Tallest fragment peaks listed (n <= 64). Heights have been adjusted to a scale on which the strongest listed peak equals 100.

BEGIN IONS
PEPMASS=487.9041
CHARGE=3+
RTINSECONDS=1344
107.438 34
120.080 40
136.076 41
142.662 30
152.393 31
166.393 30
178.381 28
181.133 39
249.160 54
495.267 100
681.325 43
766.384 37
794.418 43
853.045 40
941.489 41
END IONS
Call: IYDEFLGEPGGHK
Certainty: 90%
Modifications: none | Calculated monoisotopic mass: 1460.6936 Da | Error: -2.1 ppm | Share of listed intensity explained: 57% | Backbone bonds with an ion: 4 of 12 | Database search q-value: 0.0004 | Organism: Eubacterium maltosivorans | Neutral mass: 1460.690 Da | Stretches of unproven order: I1-E4, G7-E8, P9-K13
Fragment assignments: 495.267 [y5]; 249.160 [a2]; 794.418 [y8]; 681.325 [y7]; 136.076 [imm(Y)]; 941.489 [y9]; 120.080 [imm(F)]

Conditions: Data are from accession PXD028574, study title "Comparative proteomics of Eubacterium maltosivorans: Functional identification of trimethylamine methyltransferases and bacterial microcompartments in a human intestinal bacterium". The sample was obtained from Eubacterium maltosivorans. The digesting enzyme was trypsin. The measurements used Orbitrap Exploris 480 as the mass spectrometer and HCD for fragmentation.